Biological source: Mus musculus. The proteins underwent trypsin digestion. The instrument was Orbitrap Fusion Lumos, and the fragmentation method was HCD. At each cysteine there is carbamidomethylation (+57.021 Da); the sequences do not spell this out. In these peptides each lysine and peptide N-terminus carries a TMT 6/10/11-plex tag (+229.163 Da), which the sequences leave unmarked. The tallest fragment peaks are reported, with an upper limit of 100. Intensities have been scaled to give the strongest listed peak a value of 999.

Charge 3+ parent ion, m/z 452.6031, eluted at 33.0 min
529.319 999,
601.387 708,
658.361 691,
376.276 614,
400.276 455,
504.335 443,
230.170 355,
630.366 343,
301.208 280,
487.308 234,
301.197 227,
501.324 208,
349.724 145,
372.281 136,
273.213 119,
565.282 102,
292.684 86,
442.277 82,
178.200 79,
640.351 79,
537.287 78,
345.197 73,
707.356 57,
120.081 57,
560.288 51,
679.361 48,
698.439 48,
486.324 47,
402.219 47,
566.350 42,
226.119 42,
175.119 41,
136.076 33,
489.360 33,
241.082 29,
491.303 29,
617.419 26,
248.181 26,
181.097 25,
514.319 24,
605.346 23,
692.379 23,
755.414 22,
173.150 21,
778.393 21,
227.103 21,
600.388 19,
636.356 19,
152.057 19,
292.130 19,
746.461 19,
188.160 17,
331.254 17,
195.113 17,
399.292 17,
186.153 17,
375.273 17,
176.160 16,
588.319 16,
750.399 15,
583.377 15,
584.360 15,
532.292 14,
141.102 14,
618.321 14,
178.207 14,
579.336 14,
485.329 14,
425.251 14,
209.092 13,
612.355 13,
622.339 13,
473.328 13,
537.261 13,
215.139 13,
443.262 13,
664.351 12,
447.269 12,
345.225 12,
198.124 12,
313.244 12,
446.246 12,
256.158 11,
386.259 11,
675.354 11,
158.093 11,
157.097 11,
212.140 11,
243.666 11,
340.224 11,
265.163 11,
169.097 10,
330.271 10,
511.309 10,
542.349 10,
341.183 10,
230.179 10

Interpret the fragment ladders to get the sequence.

The precursor ion (m/z 452.6031, charge 3+) has a neutral mass of 1354.787 Da.

y series, C-terminal end first, starting from the mass of water plus a proton (19.018):
y1 376.276: +357.258 = K(+229.16)
y2 504.335: +128.059 = Q
y3 601.387: +97.052 = P
y4 698.439: +97.052 = P
From the final y ion to the full peptide (MH+): 657.36 = a gap (residues unknown)

Take a proton (1.007) as the start and read the b series from the N-terminus:
b1 301.208: +300.201 = A with the terminal +229.16
b2 400.276: +99.068 = V
b3 529.319: +129.043 = E
b4 658.361: +129.042 = E
b5 755.414: +97.053 = P
Delta mass, final b ion to full peptide (MH+ minus water): 582.37 = a gap (residues unknown)

Matched to AVEEPPQK, 1354.786 Da calc.

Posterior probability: 99%
Fragment ions:
195.113  int. PP
198.124  int. PQ-CO
209.092  int. EP-H2O
226.119  int. PQ
227.103  int. EP
230.170  whole tag
273.213  a1
292.684  y3-NH3(2+)
301.197  y3(2+)
301.208  b1
349.724  y4(2+)
372.281  a2
376.276  y1
400.276  b2
486.324  y2-H2O
487.308  y2-NH3
501.324  a3
504.335  y2
511.309  b3-H2O
529.319  b3
583.377  y3-H2O
584.360  y3-NH3
601.387  y3
630.366  a4
640.351  b4-H2O
658.361  b4
698.439  y4
755.414  b5